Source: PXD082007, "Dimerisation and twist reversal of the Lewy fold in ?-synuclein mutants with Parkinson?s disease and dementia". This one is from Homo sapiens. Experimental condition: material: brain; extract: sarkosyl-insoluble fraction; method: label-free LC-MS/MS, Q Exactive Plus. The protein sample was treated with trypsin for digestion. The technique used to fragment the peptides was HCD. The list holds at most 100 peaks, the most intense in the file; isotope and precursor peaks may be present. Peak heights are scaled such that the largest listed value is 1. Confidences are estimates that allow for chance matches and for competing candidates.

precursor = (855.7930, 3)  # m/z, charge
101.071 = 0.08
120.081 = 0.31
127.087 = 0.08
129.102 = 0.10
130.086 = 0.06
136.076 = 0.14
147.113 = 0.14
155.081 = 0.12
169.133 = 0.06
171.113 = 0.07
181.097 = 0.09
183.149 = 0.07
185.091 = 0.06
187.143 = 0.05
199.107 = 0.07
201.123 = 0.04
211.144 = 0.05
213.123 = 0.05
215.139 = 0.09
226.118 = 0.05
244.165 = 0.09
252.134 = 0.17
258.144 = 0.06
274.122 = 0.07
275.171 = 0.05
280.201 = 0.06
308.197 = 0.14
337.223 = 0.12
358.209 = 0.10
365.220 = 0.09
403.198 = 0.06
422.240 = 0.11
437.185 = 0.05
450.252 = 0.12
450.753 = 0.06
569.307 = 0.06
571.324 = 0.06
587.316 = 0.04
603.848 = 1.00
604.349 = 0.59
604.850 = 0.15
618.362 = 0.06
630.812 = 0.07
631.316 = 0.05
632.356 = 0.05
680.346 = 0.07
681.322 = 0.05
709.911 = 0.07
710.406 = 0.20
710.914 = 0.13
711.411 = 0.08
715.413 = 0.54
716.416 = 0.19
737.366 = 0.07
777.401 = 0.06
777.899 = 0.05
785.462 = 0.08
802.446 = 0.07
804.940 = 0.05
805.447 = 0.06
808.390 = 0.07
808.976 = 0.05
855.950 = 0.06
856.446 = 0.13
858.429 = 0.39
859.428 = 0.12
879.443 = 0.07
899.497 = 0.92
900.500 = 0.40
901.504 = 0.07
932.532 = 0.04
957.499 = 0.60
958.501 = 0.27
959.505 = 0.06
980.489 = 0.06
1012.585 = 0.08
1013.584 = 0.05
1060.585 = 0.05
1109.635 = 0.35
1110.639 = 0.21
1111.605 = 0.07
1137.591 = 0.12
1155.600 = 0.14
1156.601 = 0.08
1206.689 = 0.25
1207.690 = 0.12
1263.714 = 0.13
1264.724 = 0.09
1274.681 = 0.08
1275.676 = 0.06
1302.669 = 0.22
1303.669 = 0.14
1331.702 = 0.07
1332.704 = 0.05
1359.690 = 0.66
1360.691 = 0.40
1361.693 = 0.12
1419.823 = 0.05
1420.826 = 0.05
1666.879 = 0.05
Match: VSVTAREDVPTFGPPLPSPPVFQK
How sure: 99%
Theoretical neutral mass: 2564.3639 Da
Share of listed intensity explained: 83%
Bond coverage: 14 of 23
From protein: Rap1 GTPase-activating protein 2 (RAP1GAP2, Q684P5)
Position in protein: 401-424
Observed mass: 2564.357 Da
Order taken from the database: V1-D8, P10-T11, P20-V21
Matched peaks:
101.07 Imm-Q
120.08 Imm-F
127.09 GP-CO internal
129.10 y1-H2O+
130.09 y1-NH3+
147.11 y1+
155.08 GP internal
171.11 PT-CO internal
181.10 PT-H2O internal
183.15 PL-CO internal
185.09 PS internal
199.11 PT internal
201.12 VT internal
211.14 PL internal
252.13 GPP internal
258.14 y2-NH3+
275.17 y2+
308.20 PPL internal
358.21 y6++
365.22 GPPL internal
403.20 PTFG internal
422.24 y3+
450.25 y8++
450.75 y8++ 13C
569.31 PPVFQ internal
603.85 y11++
604.35 y11++ 13C
604.85 y11++ 13C2
618.36 y5+
632.36 y12++
680.35 b13++
715.41 y6+
716.42 y6+ 13C
777.40 b15++
777.90 b15++ 13C
802.45 y7+
804.94 y15++
805.45 y15++ 13C
858.43 b8+
859.43 b8+ 13C
899.50 y8+
900.50 y8+ 13C
901.50 y8+ 13C2
957.50 b9+
958.50 b9+ 13C
959.51 b9+ 13C2
1012.59 y9+
1013.58 y9+ 13C
1109.64 y10+
1110.64 y10+ 13C
1137.59 b11-H2O+
1155.60 b11+
1156.60 b11+ 13C
1206.69 y11+
1207.69 y11+ 13C
1263.71 y12+
1264.72 y12+ 13C
1274.68 a12+
1275.68 a12+ 13C
1302.67 b12+
1303.67 b12+ 13C
1331.70 a13+
1332.70 a13+ 13C
1359.69 b13+
1360.69 b13+ 13C
1361.69 b13+ 13C2
1666.88 b16+